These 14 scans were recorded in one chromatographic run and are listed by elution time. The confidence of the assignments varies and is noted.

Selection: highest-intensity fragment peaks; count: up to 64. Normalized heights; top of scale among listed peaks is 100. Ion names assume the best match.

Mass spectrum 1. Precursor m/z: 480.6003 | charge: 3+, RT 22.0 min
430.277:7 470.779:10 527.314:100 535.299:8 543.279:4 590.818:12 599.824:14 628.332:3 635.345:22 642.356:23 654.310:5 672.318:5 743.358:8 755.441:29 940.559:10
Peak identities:
m/z 527.314: b6
m/z 755.441: b8
m/z 599.824: y10++
m/z 590.818: y10-H2O++
m/z 543.279: y9++
m/z 628.332: y11++
Interpretation: IAGITALDTREKK + an aluminium ion in place of three protons (+23.958 Da) (site open)
Chance of being right: 40%
Next best: something unlisted (60%)

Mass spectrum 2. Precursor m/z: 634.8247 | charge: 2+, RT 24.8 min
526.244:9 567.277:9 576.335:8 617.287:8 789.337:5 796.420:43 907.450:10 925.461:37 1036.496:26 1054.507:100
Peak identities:
m/z 1054.507: y9
m/z 796.420: y7
m/z 925.461: y8
m/z 1036.496: y9-H2O
m/z 907.450: y8-H2O
m/z 576.335: y5
Interpretation: TLEEYGTNLTK
Chance of being right: 90%
Mods: none
Monoisotopic mass: 1267.6296 Da
Explained intensity: 88%
Bonds covered: 4 of 10
Peptide ends: one end was not made by the enzyme

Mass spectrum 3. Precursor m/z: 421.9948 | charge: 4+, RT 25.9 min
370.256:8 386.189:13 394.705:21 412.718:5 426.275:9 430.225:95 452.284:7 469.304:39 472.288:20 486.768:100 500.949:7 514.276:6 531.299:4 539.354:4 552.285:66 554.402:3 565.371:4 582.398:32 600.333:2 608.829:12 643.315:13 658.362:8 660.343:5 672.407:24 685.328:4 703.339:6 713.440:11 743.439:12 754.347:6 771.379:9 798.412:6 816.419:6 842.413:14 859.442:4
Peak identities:
m/z 486.768: y8++
m/z 430.225: y7++
m/z 552.285: y9++
m/z 582.398: b5
m/z 394.705: y6++
m/z 842.413: y7-NH3
m/z 643.315: y5-NH3
m/z 386.189: y6-NH3++
m/z 608.829: y10++
m/z 713.440: b6
m/z 771.379: y6-NH3
m/z 658.362: y11++
m/z 500.949: y12+++
m/z 452.284: b4-NH3
m/z 514.276: y4-NH3
m/z 660.343: y5
m/z 859.442: y7
m/z 531.299: y4
m/z 565.371: b5-NH3
m/z 554.402: a5
Interpretation: AIK[Carbamidomethyl]VIMLAQEEARR
Chance of being right: 50%
Next best: [Carbamidomethyl]-AIKVIMLAQEEARR (20%); something unlisted (30%)

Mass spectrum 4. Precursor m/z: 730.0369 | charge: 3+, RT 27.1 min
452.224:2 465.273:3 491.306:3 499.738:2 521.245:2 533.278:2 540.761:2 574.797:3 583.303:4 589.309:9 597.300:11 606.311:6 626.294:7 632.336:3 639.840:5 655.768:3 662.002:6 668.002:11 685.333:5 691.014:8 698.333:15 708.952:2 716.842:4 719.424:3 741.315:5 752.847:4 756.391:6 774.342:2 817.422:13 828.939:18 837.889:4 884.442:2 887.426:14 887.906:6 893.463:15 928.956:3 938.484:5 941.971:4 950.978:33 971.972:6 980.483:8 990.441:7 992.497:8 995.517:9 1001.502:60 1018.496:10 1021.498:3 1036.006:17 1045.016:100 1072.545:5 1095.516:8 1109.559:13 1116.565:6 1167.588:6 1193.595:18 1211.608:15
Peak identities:
m/z 1045.016: y17++
m/z 1001.502: y16++
m/z 950.978: y15++
m/z 828.939: y13++
m/z 1036.006: y17-H2O++
m/z 893.463: y14++
m/z 887.426: y7
m/z 668.002: y16+++
m/z 992.497: y16-H2O++
m/z 756.391: y6
m/z 887.906: b15-NH3++
m/z 1116.565: b10
m/z 1072.545: y8
m/z 941.971: y15-H2O++
m/z 1021.498: b17++
Interpretation: VSTDESDRLLK[Carbamidomethyl]MEETLHK
Chance of being right: 75%
Next best: something unlisted (25%)

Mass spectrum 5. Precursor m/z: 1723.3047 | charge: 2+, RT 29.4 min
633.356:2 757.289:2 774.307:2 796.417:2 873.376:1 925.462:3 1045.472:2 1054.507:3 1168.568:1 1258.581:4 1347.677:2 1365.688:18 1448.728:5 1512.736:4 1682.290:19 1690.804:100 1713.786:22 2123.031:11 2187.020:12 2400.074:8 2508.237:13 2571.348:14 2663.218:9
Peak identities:
m/z 1690.804: p-CH4SO++
m/z 1713.786: p-H2O++
m/z 1365.688: y12
m/z 2187.020: y21
m/z 2123.031: y21-CH4SO
m/z 1448.728: y13-CH4SO
m/z 1512.736: y13
m/z 1258.581: b12
m/z 1054.507: y9
m/z 925.462: y8
m/z 796.417: y7
m/z 633.356: y6
m/z 774.307: b7
m/z 1347.677: y12-H2O
m/z 873.376: b8
Interpretation: MVGENNEVTANVGGGSSSNKM[Oxidation]PTLEEYGTNLTK via the M+1 peak
Chance of being right: 90%
Mods: oxidation on M21
Monoisotopic mass: 3443.5821 Da
Explained intensity: 73%
Bonds covered: 9 of 32

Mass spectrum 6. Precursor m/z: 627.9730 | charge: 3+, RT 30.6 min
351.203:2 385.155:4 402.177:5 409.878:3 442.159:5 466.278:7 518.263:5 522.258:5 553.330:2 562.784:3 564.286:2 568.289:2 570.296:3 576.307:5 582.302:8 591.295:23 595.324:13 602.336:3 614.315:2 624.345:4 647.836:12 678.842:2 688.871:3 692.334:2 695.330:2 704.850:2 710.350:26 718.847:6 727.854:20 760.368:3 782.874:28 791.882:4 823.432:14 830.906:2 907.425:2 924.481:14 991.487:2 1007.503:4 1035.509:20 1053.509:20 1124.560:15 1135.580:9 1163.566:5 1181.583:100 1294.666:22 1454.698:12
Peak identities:
m/z 1181.583: y10
m/z 782.874: y13-H2O++
m/z 710.350: y5
m/z 591.295: y10++
m/z 1294.666: y11
m/z 727.854: y12++
m/z 1035.509: y8-H2O
m/z 1124.560: y9
m/z 823.432: y6
m/z 924.481: y7
m/z 595.324: y4
m/z 1454.698: y12
m/z 647.836: y11++
m/z 466.278: y3
m/z 718.847: y12-H2O++
m/z 518.263: y8-H2O++
m/z 1163.566: y10-H2O
m/z 791.882: y13++
m/z 562.784: y9++
m/z 692.334: y5-H2O
Interpretation: GELQC[Carbamidomethyl]IGAT[Formyl]TLDEYRK
Chance of being right: 45%
Next best: GELQC[Carbamidomethyl]IGAT[Formyl]TIDEYRK (45%); something unlisted (10%)

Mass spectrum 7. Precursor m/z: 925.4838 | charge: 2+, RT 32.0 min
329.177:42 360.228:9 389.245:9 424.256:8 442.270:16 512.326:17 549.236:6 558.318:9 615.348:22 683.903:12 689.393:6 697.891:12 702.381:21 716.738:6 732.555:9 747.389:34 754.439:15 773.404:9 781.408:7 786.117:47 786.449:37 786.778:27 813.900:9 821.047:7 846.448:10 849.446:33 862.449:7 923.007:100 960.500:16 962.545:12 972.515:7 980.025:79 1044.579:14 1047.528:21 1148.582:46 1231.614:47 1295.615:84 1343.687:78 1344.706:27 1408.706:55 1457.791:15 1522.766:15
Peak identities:
m/z 1295.615: y12
m/z 1408.706: y13
m/z 1231.614: y12-CH4SO
m/z 1148.582: y11
m/z 329.177: b3
m/z 747.389: y7
m/z 1344.706: y13-CH4SO
m/z 702.381: b6
m/z 1047.528: y10
m/z 442.270: b4
m/z 960.500: y9
m/z 1457.791: y14-CH4SO
m/z 846.448: y8
m/z 558.318: y5-NH3
m/z 389.245: y3
m/z 424.256: b4-H2O
Interpretation: NTLLIM[Oxidation]TSNVGS[Formyl]SVIEK
Chance of being right: 45%
Next best: NTLLIM[Oxidation]TSNVGSS[Formyl]VIEK (40%); something unlisted (15%)

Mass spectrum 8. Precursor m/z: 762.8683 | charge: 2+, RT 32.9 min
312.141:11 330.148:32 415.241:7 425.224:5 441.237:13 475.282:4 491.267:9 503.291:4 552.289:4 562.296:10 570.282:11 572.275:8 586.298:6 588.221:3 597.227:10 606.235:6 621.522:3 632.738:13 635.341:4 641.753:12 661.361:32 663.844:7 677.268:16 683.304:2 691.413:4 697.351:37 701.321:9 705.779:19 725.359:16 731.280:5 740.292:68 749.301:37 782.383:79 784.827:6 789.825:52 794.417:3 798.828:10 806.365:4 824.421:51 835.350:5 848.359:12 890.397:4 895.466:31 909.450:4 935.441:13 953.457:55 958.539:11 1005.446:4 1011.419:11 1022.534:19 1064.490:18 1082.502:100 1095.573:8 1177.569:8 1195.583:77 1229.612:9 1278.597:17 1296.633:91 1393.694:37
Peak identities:
m/z 1082.502: y9
m/z 1296.633: y11
m/z 1195.583: y10
m/z 953.457: y8
m/z 824.421: y7
m/z 697.351: y12++
m/z 1393.694: y12
m/z 661.361: y6
m/z 330.148: b3
m/z 1064.490: y9-H2O
m/z 1278.597: y11-H2O
m/z 441.237: int PTLE
m/z 935.441: y8-H2O
m/z 312.141: b3-H2O
m/z 570.282: int PTLEE
m/z 701.321: b6
m/z 1177.569: y10-H2O
m/z 572.275: b5
m/z 425.224: b4-H2O
m/z 503.291: y4
m/z 683.304: b6-H2O
Interpretation: MPTLEEYGTNLT[Formyl]K
Chance of being right: 60%
Next best: MPTLEEYGT[Formyl]NLTK (30%); something unlisted (10%)

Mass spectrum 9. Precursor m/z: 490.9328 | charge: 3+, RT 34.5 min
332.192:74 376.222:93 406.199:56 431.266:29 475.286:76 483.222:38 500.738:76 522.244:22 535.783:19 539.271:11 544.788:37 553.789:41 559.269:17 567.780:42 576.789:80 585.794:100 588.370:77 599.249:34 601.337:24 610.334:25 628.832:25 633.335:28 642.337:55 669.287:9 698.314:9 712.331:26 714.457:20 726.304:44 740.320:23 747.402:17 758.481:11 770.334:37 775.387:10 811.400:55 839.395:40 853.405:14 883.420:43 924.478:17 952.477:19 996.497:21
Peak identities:
m/z 376.222: y4
m/z 588.370: y6
m/z 475.286: y5
m/z 883.420: b8
m/z 770.334: b7
m/z 996.497: b9
m/z 758.481: y8
Interpretation: VITLDM[Oxidation]GLLVAGTK + an aluminium ion in place of three protons (+23.958 Da) (site open)
Chance of being right: 40%
Next best: something unlisted (60%)

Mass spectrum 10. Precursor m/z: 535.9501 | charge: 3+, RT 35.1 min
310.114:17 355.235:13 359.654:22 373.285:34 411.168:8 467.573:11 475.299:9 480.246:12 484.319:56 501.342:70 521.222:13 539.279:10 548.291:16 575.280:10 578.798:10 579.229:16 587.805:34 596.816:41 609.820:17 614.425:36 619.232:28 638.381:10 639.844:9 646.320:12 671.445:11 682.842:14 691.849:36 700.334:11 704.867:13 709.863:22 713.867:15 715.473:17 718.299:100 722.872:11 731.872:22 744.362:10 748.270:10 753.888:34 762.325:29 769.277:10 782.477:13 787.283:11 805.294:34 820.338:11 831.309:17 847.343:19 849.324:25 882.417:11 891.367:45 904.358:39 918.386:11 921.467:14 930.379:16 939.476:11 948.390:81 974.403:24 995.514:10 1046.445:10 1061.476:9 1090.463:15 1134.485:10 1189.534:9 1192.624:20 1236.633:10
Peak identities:
m/z 501.342: y4
m/z 484.319: y4-NH3
m/z 891.367: b8
m/z 614.425: y5
m/z 373.285: y3
m/z 753.888: y13++
m/z 762.325: b7
m/z 974.403: b9-H2O
m/z 715.473: y6
m/z 355.235: int IQI
Interpretation: VPEPTVDETIQILK with an aluminium ion in place of three protons (+23.958 Da); the site is not settled
Chance of being right: 40%
Next best: something unlisted (60%)

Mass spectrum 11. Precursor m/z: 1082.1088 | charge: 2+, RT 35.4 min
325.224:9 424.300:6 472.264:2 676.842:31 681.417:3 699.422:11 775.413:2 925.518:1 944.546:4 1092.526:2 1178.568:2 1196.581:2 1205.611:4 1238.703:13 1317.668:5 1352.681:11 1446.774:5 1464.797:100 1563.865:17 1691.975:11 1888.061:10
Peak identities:
m/z 1464.797: y13
m/z 1563.865: y14
m/z 1238.703: y11
m/z 1691.975: y15
m/z 699.422: b6
m/z 325.224: int PVK
m/z 1446.774: y13-H2O
m/z 944.546: y17++
m/z 681.417: b6-H2O
m/z 472.264: b4
m/z 925.518: b8
Interpretation: FQPVKVPEPTVD[Dehydrated]ETIQILK
Chance of being right: 15%
Next best: FQPVKVPEPTVDE[Dehydrated]TIQILK (10%); FQPVKVPEPT[Dehydrated]VDETIQILK (5%); FQPVKVPEPTVDET[Dehydrated]IQILK (5%); something unlisted (65%)

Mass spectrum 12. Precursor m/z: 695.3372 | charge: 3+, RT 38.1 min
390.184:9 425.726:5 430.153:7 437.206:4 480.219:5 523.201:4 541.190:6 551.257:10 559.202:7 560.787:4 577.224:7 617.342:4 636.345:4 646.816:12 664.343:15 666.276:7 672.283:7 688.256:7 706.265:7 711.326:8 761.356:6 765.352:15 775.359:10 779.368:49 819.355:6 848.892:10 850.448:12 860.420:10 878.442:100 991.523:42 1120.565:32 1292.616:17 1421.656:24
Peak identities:
m/z 878.442: y8
m/z 779.368: y7
m/z 991.523: y9
m/z 1421.656: y12
m/z 1292.616: y11
m/z 646.816: y11++
m/z 860.420: y8-H2O
m/z 775.359: y13++
m/z 390.184: y7++
m/z 711.326: y12++
m/z 430.153: int GQED
m/z 761.356: y7-H2O
Interpretation: YAIEGQEDWIVELDSSTK via the M+1 peak
Chance of being right: 90%
Mods: none
Monoisotopic mass: 2081.9793 Da
Explained intensity: 63%
Bonds covered: 6 of 17

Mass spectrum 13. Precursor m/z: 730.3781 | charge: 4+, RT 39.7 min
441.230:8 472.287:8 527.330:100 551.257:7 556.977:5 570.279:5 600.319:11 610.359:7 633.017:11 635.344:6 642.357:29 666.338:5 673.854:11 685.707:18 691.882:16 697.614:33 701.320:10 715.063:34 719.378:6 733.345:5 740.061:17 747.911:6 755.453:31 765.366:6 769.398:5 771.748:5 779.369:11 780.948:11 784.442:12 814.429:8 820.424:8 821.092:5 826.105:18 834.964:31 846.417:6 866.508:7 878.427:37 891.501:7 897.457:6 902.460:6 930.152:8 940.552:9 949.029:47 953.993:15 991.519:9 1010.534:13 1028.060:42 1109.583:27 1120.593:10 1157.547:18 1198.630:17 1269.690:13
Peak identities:
m/z 527.330: y5
m/z 949.029: y17++
m/z 1028.060: y19++
m/z 697.614: y25++++
m/z 755.453: y7
m/z 642.357: y6
m/z 1109.583: y20++
m/z 826.105: y22+++
m/z 685.707: y19+++
m/z 1198.630: y11
m/z 740.061: y20+++
m/z 691.882: y13++
m/z 1269.690: y12
m/z 633.017: y17+++
m/z 701.320: b6
m/z 940.552: y9
m/z 866.508: y8-NH3
m/z 635.344: y12++
m/z 897.457: y24+++
m/z 733.345: int PTLEEY
m/z 570.279: int PTLEE
Interpretation: MPTLEEYGTNLTK[Carboxymethyl]LAEEGKLDPVVGR
Chance of being right: 35%
Next best: something unlisted (65%)

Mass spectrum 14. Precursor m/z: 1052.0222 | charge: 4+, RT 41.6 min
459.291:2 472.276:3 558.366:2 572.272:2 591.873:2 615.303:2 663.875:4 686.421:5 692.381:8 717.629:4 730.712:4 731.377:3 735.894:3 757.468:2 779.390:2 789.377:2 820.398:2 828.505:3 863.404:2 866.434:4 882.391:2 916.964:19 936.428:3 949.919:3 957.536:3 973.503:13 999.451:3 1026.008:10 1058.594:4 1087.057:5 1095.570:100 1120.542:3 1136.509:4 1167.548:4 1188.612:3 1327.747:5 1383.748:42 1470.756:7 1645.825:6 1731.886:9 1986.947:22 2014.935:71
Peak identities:
m/z 1095.570: y21++
m/z 2014.935: b16
m/z 1383.748: y13
m/z 1986.947: a16
m/z 916.964: y18++
m/z 973.503: y19++
m/z 1731.886: y17
m/z 692.381: y13++
m/z 1470.756: y14
m/z 1087.057: y21-NH3++
m/z 686.421: y6
m/z 866.434: y17++
m/z 1058.594: y10
m/z 730.712: y21+++
m/z 949.919: b15-NH3++
m/z 999.451: b16-NH3++
m/z 957.536: y9
m/z 828.505: y8
m/z 735.894: y14++
m/z 558.366: y5
m/z 757.468: y7
m/z 459.291: y4
m/z 572.272: b5
Interpretation: LNENTWLNYRGEDFYVPFLTSSSSPVETEAAQVSKPK via the M+1 peak
Chance of being right: 90%
Mods: none
Monoisotopic mass: 4203.0437 Da
Explained intensity: 84%
Bonds covered: 14 of 36

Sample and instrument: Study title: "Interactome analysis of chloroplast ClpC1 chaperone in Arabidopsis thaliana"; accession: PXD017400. The sample is from Arabidopsis thaliana. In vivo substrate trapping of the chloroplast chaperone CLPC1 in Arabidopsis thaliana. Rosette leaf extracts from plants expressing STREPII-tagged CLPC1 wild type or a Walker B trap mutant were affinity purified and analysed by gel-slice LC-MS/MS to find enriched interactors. Enzyme used for proteolysis: trypsin. The peptides were measured on Q Exactive.